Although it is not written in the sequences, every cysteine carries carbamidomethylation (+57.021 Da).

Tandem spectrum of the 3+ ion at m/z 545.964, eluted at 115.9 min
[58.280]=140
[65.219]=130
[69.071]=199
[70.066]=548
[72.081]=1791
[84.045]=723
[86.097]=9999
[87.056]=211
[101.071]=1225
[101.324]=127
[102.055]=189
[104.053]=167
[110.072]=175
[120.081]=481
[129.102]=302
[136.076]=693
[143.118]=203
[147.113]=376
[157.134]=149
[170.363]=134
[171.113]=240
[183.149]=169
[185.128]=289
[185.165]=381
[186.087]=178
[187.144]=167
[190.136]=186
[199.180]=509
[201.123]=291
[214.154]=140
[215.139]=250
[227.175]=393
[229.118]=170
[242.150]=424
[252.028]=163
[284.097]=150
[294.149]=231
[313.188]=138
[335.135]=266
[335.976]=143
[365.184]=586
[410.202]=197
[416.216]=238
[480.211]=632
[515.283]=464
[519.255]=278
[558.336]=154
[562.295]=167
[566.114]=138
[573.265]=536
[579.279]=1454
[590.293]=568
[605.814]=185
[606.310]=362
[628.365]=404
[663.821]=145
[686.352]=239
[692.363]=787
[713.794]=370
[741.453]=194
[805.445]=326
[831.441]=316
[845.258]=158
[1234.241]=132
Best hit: YGNALAIQLIVDAM(ox)K, 99%
Explained intensity: 80%
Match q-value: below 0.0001
Source protein: Extracellular metalloproteinase (CNAG_04735, J9VXZ9)
Location: 744-758
Species: Cryptococcus neoformans
Stretches of unproven order: Y1-N3, A4-L5, I7-Q8
Peak identities:
[58.280]=140 [n/a]
[65.219]=130 [n/a]
[69.071]=199 [n/a]
[70.066]=548 [n/a]
[72.081]=1791 [imm. V]
[84.045]=723 [imm. Q-NH3]
[86.097]=9999 [imm. L/I]
[87.056]=211 [imm. N]
[101.071]=1225 [imm. Q]
[101.324]=127 [n/a]
[102.055]=189 [n/a]
[104.053]=167 [imm. M]
[110.072]=175 [n/a]
[120.081]=481 [n/a]
[129.102]=302 [y1-H2O]
[136.076]=693 [imm. Y]
[143.118]=203 [n/a]
[147.113]=376 [y1]
[157.134]=149 [int. AL-CO]
[170.363]=134 [n/a]
[171.113]=240 [n/a]
[183.149]=169 [n/a]
[185.128]=289 [int. AL]
[185.165]=381 [n/a]
[186.087]=178 [int. NA]
[187.144]=167 [n/a]
[190.136]=186 [n/a]
[199.180]=509 [int. LI-CO]
[201.123]=291 [n/a]
[214.154]=140 [int. IQ-CO]
[215.139]=250 [n/a]
[227.175]=393 [int. LI]
[229.118]=170 [n/a]
[242.150]=424 [int. IQ]
[252.028]=163 [n/a]
[284.097]=150 [n/a]
[294.149]=231 [y2]
[313.188]=138 [int. AIQ]
[335.135]=266 [b3]
[335.976]=143 [n/a]
[365.184]=586 [y3]
[410.202]=197 [n/a]
[416.216]=238 [y4-CH4SO]
[480.211]=632 [y4]
[515.283]=464 [y9-NH3^2+]
[519.255]=278 [b5]
[558.336]=154 [n/a]
[562.295]=167 [a6]
[566.114]=138 [n/a]
[573.265]=536 [b6-NH3]
[579.279]=1454 [y5]
[590.293]=568 [b6]
[605.814]=185 [n/a]
[606.310]=362 [n/a]
[628.365]=404 [y6-CH4SO]
[663.821]=145 [n/a]
[686.352]=239 [b7-NH3]
[692.363]=787 [y6]
[713.794]=370 [n/a]
[741.453]=194 [y7-CH4SO]
[805.445]=326 [y7]
[831.441]=316 [b8]
[845.258]=158 [n/a]
[1234.241]=132 [n/a]

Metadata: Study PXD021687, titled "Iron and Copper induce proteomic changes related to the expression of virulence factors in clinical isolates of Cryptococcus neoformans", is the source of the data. Biological source: Cryptococcus neoformans VNI. Experimental condition: strain: clinical isolate 2807 (VNI); material: cytoplasmic protein extract of yeast cells; medium: minimal medium. Proteolysis was carried out with trypsin. The instrument was Q Exactive HF.